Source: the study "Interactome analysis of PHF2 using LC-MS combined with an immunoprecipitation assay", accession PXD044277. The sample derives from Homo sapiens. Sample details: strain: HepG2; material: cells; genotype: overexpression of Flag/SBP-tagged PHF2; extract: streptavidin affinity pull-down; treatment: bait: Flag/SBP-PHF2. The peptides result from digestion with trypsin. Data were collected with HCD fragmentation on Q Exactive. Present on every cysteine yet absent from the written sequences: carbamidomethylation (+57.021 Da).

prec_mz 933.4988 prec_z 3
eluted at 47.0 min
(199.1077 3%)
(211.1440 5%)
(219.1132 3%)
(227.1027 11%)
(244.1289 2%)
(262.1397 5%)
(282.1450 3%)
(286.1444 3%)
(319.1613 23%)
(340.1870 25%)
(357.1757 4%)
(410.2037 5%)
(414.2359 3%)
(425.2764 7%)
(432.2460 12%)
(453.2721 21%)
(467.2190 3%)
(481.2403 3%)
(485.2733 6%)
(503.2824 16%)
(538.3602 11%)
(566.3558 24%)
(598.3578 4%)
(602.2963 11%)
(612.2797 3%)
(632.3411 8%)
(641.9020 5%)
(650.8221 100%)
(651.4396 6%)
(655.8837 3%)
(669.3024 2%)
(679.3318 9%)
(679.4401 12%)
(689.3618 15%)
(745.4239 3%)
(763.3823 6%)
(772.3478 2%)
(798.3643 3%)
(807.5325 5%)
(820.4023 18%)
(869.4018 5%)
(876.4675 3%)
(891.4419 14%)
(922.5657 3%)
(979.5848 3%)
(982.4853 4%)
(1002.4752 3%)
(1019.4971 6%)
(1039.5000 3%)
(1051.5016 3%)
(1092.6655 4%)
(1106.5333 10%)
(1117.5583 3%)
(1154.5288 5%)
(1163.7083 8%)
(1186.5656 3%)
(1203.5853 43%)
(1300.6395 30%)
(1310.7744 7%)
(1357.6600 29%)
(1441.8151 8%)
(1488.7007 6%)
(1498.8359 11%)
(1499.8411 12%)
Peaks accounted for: y2 +DK 262.1397, y3 +G 319.1613, y4 +L 432.2460, y5 +A 503.2824, y6 +W 689.3618, y7 +M 820.4023, y8 +A 891.4419, y9 +Q 1019.4971, y10 +S 1106.5333, y11 +P 1203.5853, y11++ 602.2963, y12 +P 1300.6395, y12++ 650.8221, y13 +G 1357.6600, y13++ 679.3318, y14 +M 1488.7007, b2 +LP 211.1440, b3 +E 340.1870, b4 +L 453.2721, b5 +L 566.3558, b6 +L 679.4401, b7 +K 807.5325, b8 +N(+0.98) 922.5657, b9 +G 979.5848, b10 +I 1092.6655, b11 +A 1163.7083, b12 +F 1310.7744, b13 +M 1441.8151, b14 +G 1498.8359, y2-H2O 244.1289, y4-H2O 414.2359, y5-H2O 485.2733, y9-NH3 1002.4752, y11-NH3 1186.5656, a4 425.2764, a5 538.3602, int(PE-CO) 199.1077, int(AF) 219.1132, int(PE) 227.1027, int(PPS) 282.1450, int(N(+0.98)GIA) 357.1757, int(PPSQ) 410.2037, int(PPSQA) 481.2403, int(PPSQAM) 612.2797, b14 M+1 1499.8411
Best match: LPELLLKN(+0.98)GIAFMGPPSQAMWALGDK
How sure: 0.80
Also possible: nothing close